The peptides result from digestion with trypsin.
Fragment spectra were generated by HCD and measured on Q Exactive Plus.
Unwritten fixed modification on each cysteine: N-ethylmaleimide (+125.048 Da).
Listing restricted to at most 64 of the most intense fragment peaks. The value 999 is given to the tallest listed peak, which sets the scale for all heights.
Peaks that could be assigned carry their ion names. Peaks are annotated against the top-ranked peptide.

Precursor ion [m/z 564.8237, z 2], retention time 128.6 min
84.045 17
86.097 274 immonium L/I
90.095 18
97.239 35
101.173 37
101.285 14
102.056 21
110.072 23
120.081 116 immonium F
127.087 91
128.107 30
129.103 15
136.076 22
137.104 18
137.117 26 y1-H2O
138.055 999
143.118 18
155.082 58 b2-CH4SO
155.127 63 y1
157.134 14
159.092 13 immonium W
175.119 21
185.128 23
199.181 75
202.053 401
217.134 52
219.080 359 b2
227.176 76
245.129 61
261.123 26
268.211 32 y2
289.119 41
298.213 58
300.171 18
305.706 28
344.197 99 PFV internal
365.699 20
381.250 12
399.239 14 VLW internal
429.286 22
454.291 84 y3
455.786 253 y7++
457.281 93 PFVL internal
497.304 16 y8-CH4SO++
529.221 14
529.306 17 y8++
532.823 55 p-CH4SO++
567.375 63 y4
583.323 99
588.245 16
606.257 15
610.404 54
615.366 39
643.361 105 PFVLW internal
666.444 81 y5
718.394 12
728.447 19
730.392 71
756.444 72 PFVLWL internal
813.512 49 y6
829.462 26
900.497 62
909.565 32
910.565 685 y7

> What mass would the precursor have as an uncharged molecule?
1127.633 Da, obtained as 2 × (m/z − 1.00728).

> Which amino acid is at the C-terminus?
Lysine, i.e. K.

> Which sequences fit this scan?
AM[Oxidation]PFVLWLK[Label:13C(6)15N(2)]
Conf.: confident, 99%